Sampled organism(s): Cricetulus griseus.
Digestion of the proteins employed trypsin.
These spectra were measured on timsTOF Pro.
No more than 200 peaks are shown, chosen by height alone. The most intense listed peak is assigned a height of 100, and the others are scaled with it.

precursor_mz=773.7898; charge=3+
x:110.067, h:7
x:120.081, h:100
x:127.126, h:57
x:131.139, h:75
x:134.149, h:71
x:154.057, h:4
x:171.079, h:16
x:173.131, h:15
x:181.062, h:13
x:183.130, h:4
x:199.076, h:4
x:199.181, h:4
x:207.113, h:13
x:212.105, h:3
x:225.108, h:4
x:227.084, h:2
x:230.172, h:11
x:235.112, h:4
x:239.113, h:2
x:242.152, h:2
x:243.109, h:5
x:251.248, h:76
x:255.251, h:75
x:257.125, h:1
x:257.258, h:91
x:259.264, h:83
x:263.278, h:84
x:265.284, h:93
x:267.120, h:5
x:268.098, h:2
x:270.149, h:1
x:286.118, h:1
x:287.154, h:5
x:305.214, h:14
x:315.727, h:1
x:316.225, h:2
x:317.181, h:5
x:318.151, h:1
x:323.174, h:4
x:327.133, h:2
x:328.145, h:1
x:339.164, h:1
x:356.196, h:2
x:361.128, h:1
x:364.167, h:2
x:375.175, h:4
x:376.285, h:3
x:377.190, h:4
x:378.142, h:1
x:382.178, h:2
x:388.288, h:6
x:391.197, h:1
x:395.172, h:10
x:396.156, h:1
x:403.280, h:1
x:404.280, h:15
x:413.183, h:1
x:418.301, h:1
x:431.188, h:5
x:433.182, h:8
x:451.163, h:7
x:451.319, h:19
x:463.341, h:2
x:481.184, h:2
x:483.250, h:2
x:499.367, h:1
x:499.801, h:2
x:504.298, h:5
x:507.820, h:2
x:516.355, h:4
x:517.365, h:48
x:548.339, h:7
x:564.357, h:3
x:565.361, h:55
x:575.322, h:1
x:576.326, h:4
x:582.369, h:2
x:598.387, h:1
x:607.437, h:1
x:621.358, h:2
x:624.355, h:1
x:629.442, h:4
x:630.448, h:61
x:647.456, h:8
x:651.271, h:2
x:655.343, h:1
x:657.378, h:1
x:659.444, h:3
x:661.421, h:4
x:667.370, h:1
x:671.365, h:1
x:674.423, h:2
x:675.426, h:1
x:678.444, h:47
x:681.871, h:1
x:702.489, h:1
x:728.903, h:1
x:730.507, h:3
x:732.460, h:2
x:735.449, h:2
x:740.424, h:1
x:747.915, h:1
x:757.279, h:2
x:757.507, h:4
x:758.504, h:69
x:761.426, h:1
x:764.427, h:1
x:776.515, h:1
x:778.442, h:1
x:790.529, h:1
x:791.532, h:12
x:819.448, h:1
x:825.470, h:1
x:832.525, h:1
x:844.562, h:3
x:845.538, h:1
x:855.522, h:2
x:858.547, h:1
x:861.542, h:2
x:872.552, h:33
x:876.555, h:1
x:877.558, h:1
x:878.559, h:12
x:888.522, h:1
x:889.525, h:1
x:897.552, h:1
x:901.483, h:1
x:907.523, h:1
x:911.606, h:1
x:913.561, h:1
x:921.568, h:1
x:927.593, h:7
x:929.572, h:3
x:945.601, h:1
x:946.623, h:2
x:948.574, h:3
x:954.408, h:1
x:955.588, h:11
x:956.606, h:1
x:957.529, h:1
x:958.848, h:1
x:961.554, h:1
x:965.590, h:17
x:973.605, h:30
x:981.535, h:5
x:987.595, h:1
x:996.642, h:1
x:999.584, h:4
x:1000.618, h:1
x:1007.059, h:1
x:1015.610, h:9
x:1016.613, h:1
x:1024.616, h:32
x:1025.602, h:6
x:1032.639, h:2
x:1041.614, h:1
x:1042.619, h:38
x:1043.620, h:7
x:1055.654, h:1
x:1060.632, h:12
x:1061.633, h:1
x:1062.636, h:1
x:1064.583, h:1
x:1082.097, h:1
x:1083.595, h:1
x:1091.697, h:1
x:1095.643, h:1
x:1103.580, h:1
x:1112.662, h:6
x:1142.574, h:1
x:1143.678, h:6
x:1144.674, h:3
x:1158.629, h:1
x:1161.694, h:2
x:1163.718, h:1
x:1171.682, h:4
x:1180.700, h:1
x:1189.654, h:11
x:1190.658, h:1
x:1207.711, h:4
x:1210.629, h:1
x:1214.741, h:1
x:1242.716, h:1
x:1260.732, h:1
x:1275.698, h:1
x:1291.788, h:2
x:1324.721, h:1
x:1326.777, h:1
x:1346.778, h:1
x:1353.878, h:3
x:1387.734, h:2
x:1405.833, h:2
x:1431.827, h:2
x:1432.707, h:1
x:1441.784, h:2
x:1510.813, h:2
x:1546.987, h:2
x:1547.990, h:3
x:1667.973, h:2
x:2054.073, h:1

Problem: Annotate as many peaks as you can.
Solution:
120.081	F immonium
127.126	reporter ion
131.139	reporter ion
134.149	reporter ion
243.109	internal QN
305.214	cleaved tag
364.167	internal SFF-H2O
376.285	a1
382.178	internal SFF
404.280	b1
431.188	internal QNTS
451.319	y1
517.365	b2
548.339	y2-NH3
565.361	y2
621.358	y8-H2O++
630.448	b3
661.421	y3-NH3
678.444	y3
730.507	a4
758.504	b4
791.532	y4
855.522	b5-NH3
861.542	y5-NH3
872.552	b5
878.559	y5
945.601	a6
948.574	y6-NH3
955.588	b6-H2O
965.590	y6
973.605	b6
1032.639	a7
1042.619	b7-H2O
1043.620	b7-H2O isotope
1060.632	b7
1061.633	b7 isotope
1062.636	b7 2nd isotope
1095.643	y7-NH3
1112.662	y7
1207.711	b8
1242.716	y8-NH3
1346.778	y9
1441.784	b10
1510.813	b11-H2O

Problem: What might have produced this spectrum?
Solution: (tmtpro)-VLLQNTSFFSSLLNK(tmtpro)
Conf.: secure, 99%